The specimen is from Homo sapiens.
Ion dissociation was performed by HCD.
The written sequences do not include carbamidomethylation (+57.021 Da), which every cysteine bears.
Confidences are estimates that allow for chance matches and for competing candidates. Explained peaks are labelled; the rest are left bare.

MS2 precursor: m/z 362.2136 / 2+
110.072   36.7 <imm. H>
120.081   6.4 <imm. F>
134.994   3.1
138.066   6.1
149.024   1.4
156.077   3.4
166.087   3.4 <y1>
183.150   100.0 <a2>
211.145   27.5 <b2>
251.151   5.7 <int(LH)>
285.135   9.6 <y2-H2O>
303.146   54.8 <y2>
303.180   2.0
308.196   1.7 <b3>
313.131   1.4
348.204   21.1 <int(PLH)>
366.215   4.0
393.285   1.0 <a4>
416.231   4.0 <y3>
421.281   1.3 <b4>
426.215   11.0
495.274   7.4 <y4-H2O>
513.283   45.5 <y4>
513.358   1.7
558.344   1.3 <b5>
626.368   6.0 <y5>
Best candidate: PLPLHF
Probability: 98%
Next best: nothing close
Chemical formula: C37H54N8O7
Monoisotopic mass: 722.4115 Da
Precursor mass error: +1.5 ppm
Cleavages seen: 5 of 5
Neutral mass: 722.413 Da
Residues whose order the peaks leave open: none